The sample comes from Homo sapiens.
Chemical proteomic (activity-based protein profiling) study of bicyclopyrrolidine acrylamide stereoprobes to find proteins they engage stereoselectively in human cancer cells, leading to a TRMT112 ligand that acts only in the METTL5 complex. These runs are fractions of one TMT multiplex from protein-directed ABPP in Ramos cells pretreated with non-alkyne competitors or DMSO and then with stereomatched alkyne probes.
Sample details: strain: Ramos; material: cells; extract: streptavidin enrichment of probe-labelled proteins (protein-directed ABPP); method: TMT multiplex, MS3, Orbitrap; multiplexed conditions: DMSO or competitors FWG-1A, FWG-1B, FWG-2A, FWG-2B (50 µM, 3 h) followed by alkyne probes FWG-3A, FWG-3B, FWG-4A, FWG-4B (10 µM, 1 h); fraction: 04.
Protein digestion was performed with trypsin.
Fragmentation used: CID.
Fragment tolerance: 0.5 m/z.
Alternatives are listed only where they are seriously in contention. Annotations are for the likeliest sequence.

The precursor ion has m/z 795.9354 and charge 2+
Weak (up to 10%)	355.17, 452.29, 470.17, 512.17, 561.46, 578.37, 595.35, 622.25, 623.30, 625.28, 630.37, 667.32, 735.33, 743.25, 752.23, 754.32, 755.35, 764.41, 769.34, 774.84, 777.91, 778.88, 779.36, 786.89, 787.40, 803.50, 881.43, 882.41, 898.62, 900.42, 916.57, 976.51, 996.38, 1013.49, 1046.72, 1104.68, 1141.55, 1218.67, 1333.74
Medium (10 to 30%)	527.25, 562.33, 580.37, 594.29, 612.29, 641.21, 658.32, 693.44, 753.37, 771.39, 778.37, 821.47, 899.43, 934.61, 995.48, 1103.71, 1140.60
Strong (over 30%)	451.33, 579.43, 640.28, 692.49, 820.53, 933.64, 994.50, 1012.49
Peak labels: 579.43 y2, 933.64 y5, 692.49 y3, 820.53 y4, 451.33 y1, 640.28 b6-H2O, 994.50 b9-H2O, 1012.49 b9, 753.37 b7-H2O, 562.33 y2-NH3, 527.25 b5-H2O, 899.43 b8, 771.39 b7, 1140.60 b10, 658.32 b6, 934.61 y5 M+1, 1103.71 y7, 821.47 y4 M+1, 580.37 y2 M+1, 693.44 y3 M+1, 641.21 b6-H2O M+1, 786.89 precursor-H2O^2+, 803.50 y4-NH3, 1013.49 b9 M+1, 561.46 y2-H2O, 881.43 b8-H2O, 916.57 y5-NH3, 470.17 b4-H2O, 1104.68 y7 M+1, 630.37 a6, 355.17 b3-H2O, 452.29 y1 M+1, 900.42 b8 M+1, 1141.55 b10 M+1, 1333.74 y9, 1046.72 y6, 1218.67 y8
Peptide candidates:
* EQDDGILQIQK[TMTpro] [firm, 99%]
Modifications: a TMTpro tag on K11
Elemental formula: C62[13C]7H116N16[15N]2O24
Precursor error: -1.4 ppm
Bonds covered: 9 of 10
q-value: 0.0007
Taxon: Homo sapiens
Stretches of unproven order: E1-Q2